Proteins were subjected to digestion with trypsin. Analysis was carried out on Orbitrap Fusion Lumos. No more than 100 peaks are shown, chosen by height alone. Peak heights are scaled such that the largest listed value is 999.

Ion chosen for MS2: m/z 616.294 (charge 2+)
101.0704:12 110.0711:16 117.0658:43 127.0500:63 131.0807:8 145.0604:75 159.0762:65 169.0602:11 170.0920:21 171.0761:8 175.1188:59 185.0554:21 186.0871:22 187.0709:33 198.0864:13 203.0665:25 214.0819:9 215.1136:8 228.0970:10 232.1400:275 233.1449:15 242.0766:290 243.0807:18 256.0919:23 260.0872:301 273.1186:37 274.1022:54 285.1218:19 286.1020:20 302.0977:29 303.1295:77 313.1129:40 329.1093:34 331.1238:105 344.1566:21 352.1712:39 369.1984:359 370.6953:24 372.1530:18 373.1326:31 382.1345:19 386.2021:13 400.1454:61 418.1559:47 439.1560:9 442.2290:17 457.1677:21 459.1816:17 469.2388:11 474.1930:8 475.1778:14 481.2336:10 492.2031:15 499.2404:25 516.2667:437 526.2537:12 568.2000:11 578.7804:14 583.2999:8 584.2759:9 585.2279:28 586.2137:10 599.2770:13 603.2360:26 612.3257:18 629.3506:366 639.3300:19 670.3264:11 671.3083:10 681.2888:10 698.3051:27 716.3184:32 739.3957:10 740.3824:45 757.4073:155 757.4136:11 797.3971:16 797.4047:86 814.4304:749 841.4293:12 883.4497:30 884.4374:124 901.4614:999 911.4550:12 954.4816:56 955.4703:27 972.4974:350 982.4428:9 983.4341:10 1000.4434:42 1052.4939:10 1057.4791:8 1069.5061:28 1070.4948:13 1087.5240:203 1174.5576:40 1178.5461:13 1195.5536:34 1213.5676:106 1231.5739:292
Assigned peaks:
175.1188: y1
232.1400: y2
369.1984: y3
516.2667: y4
629.3506: y5
757.4073: y6
814.4304: y7
901.4614: y8
972.4974: y9
1087.5240: y10
1174.5576: y11
145.0604: b2
260.0872: b3
331.1238: b4
418.1559: b5
475.1778: b6
603.2360: b7
716.3184: b8
1000.4434: b10
215.1136: y2-17
352.1712: y3-17
499.2404: y4-17
612.3257: y5-17
740.3824: y6-17
370.6953: y6-17^2+
797.4047: y7-17
883.4497: y8-18
884.4374: y8-17
442.2290: y8-18^2+
954.4816: y9-18
955.4703: y9-17
1069.5061: y10-18
1070.4948: y10-17
578.7804: y11-18^2+
127.0500: b2-18
242.0766: b3-18
313.1129: b4-18
400.1454: b5-18
457.1677: b6-18
585.2279: b7-18
586.2137: b7-17
698.3051: b8-18
982.4428: b10-18
117.0658: a2
303.1295: a4
1231.5739: precursor
131.0807: internal AS-28
159.0762: internal AS
185.0554: internal SD-18
186.0871: internal GQ
187.0709: internal DA
203.0665: internal SD
256.0919: internal SDA-18
273.1186: internal SGQ
274.1022: internal SDA
344.1566: internal ASGQ
386.2021: internal SGQL
101.0704: imm(Q)
110.0711: imm(H)
233.1449: y2 iso1
243.0807: b3-18 iso1
Leading candidate: GSDASGQLFHGR 0.99
Modified residues: none
Formula: C51H78N18O18
Explained intensity: 91%
Bonds covered: 11 of 11
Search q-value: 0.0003